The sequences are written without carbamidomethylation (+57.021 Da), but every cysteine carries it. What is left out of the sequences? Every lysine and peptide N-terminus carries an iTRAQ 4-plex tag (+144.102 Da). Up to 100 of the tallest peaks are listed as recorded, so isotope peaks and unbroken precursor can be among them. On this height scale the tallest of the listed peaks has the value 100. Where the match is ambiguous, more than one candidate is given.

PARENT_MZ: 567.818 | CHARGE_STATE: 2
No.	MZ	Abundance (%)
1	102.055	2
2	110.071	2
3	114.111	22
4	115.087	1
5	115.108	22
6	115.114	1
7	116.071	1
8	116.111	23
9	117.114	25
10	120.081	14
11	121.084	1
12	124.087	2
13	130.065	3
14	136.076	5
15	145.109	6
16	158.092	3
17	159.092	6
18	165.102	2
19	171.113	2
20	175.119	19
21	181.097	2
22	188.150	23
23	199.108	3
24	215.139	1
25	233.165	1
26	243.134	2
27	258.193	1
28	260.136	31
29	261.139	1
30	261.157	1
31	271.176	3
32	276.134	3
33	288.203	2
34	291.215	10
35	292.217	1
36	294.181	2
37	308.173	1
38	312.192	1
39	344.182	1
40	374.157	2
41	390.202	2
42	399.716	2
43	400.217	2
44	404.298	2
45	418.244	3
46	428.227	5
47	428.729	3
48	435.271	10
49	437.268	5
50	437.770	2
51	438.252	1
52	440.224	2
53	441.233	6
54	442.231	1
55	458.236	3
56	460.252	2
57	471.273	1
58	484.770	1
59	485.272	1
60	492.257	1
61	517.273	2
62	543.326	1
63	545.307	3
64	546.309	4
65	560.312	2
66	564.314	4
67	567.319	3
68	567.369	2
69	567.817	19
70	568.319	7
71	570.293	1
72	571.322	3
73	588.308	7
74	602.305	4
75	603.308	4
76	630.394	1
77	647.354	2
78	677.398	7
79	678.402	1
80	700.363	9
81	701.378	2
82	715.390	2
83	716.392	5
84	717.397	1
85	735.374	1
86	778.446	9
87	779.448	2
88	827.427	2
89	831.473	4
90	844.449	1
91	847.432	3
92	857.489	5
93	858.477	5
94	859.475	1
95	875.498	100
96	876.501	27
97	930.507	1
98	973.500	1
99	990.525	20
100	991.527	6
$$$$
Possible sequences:
* DPTLEFLR - 0.99
Modified residues: only the fixed ones
Theoretical neutral mass: 1133.6203 Da
Matched intensity: 71%
Assigned peaks: E immonium 102.055, tag reporter 114.111, tag reporter 115.108, tag reporter 115.114, tag reporter 116.111, tag reporter 117.114, F immonium 120.081, F immonium 13C 121.084, intact tag 145.109, y1-NH3 158.092, internal PT-CO 171.113, y1 175.119, internal PT-H2O 181.097, internal PT 199.108, internal TL 215.139, internal LE 243.134, b1 260.136, b1 13C 261.139, y2-NH3 271.176, y2 288.203, internal PTL-H2O 294.181, internal PTL 312.192, internal TLE 344.182, internal LEF 390.202, y3-NH3 418.244, y3 435.271, y7^2 438.252, b3-H2O 440.224, internal PTLE 441.233, b3 458.236, a4 543.326, y4-H2O 546.309, y4 564.314, parent^2 567.817, parent^2 13C 568.319, b4 571.322, y5 677.398, y5 13C 678.402, b5 700.363, y6 778.446, y6 13C 779.448, b6 847.432, y7-H2O 857.489, y7-NH3 858.477, y7-NH3 13C 859.475, y7 875.498, y7 13C 876.501

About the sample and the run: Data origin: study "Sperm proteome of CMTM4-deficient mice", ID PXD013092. Derived from Mus musculus. Sample details: material: sperm; itraq mix: Cmtm4 knockout and wild type. Proteolysis: trypsin. Note that the instrument was Q Exactive.